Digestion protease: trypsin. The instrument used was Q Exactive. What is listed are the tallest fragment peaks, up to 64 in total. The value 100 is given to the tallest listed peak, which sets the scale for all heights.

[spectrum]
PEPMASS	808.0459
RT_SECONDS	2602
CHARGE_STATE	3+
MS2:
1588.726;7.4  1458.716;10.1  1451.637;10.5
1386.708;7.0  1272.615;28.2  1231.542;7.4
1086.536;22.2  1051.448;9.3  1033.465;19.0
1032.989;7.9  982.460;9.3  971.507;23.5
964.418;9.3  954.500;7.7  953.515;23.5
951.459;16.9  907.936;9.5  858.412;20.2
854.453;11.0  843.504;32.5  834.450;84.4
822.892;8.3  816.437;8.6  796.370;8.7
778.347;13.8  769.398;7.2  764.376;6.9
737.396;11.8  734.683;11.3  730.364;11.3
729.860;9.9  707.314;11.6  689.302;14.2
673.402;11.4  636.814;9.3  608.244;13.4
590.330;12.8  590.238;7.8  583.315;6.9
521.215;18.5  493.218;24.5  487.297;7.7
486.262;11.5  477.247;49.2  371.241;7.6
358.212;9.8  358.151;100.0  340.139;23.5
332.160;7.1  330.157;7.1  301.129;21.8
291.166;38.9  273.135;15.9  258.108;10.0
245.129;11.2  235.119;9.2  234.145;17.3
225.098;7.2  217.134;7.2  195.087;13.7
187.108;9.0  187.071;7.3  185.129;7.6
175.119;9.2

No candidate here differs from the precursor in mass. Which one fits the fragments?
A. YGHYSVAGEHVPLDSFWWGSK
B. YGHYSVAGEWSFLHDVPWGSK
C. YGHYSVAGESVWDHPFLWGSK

Option C: YGHYSVAGESVWDHPFLWGSK.

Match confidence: very strong
Annotated peaks: 187.071 -> internal GE, 187.108 -> internal SV, 195.087 -> internal GH, 217.134 -> internal PF-CO, 234.145 -> y2, 235.119 -> internal HP, 245.129 -> internal PF, 258.108 -> internal AGE, 273.135 -> internal HY-CO, 291.166 -> y3, 301.129 -> internal HY, 330.157 -> a3, 340.139 -> b3-H2O, 358.151 -> b3, 358.212 -> internal PFL, 477.247 -> y4, 486.262 -> y8++, 493.218 -> a4, 521.215 -> b4, 590.238 -> b5-H2O, 590.330 -> y5, 608.244 -> b5, 636.814 -> y10++, 689.302 -> b6-H2O, 707.314 -> b6, 729.860 -> y12++, 730.364 -> y12++ iso1, 734.683 -> y19+++, 737.396 -> y6, 778.347 -> b7, 816.437 -> y7-H2O, 822.892 -> y14++, 834.450 -> y7, 858.412 -> y15++, 907.936 -> y16++, 951.459 -> y17++, 964.418 -> b9, 971.507 -> y8, 1032.989 -> y18++, 1051.448 -> b10, 1086.536 -> y9, 1272.615 -> y10, 1451.637 -> b13, 1458.716 -> y12